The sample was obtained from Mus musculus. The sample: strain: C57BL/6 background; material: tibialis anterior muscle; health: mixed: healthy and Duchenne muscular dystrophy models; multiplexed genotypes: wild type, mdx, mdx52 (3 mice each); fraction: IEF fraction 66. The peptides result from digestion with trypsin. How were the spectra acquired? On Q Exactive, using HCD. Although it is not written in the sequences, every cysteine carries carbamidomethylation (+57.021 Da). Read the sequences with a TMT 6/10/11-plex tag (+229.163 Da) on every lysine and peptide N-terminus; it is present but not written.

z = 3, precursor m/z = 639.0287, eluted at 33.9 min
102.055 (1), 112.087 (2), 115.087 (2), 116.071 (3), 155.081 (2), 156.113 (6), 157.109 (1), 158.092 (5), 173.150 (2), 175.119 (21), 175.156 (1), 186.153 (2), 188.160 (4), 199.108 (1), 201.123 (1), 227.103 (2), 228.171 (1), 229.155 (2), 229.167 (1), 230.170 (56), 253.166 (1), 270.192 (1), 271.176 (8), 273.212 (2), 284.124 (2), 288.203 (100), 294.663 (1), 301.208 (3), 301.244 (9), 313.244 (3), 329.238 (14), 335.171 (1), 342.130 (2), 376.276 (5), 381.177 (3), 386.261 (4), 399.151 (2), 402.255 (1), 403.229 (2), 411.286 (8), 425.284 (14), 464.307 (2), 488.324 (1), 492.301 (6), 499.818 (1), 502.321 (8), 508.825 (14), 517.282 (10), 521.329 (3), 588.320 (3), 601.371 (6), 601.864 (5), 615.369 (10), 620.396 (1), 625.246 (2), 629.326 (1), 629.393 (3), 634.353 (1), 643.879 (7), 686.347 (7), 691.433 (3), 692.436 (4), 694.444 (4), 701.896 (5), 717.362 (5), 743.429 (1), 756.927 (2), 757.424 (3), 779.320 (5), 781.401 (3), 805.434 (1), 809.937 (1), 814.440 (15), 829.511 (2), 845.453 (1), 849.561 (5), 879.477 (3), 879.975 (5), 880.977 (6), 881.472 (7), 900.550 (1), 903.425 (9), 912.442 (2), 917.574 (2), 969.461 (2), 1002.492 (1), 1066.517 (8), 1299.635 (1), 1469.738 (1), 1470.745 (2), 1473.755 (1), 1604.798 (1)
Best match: VYKPGPEGPEDLR - very high, 99%
Formula: C81[13C]8H141N19[15N]2O25
Taxon: Mus musculus
Order not fixed by the main ion series: P6-E7, P9-E10
Explained peaks:
y1: 175.119
y2: 288.203
y3: 403.229
y5: 629.326
y6: 686.347
y8: 912.442
y9: 969.461
y10: 1066.517
b1: 329.238
b2: 492.301
b3: 849.561
b3²⁺: 425.284
b5²⁺: 502.321
b7²⁺: 615.369
b8²⁺: 643.879
b10²⁺: 756.927
b11²⁺: 814.440
y1-H2O: 157.109
y1-NH3: 158.092
y2-H2O: 270.192
y2-NH3: 271.176
b11-H2O²⁺: 805.434
a1: 301.244
a2: 464.307
internal PG: 155.081
internal PE-CO: 199.108
internal PE: 227.103
internal GPE: 284.124
internal PED: 342.130
internal PGPE: 381.177
internal GPED: 399.151
internal YK: 521.329
internal PEGPED: 625.246
E immonium: 102.055
R-NH3 immonium: 112.087
cleaved tag: 230.170
b10²⁺ M+1: 757.424